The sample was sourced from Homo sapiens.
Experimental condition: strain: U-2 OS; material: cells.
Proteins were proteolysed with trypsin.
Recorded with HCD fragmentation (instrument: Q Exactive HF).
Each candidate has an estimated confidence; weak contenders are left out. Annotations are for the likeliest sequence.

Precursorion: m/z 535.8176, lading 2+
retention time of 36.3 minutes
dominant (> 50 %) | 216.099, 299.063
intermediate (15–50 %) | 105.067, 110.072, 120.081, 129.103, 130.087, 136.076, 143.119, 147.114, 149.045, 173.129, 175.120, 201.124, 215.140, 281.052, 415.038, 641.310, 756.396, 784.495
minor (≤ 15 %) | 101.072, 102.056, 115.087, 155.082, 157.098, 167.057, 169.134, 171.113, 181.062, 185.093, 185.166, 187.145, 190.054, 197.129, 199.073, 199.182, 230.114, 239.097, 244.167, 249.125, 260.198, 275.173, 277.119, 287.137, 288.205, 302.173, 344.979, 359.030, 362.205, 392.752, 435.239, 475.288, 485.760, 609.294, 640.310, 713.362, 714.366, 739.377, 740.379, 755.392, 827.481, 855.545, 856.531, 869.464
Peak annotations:
ion	m/z
y1+	147.114
y2+	275.173
y3+	362.205
y4+	475.288
y7+	784.495
y7++	392.752
y8+	855.545
b2+	216.099
b3+	287.137
y1-H2O+	129.103
y1-NH3+	130.087
b2-NH3+	199.073
imm(Q)	101.072
Interpretation: SQAPVLLSQK (confident, 99%)
Monoisotopic mass: 1069.6132 Da | Mass error: +7.0 ppm | Matched intensity: 24% | Protein match: Probable ATP-dependent RNA helicase DDX60 (DDX60, Q8IY21) | Protein positions: 1619-1628 | Organism: Homo sapiens | Measured neutral mass: 1069.621 Da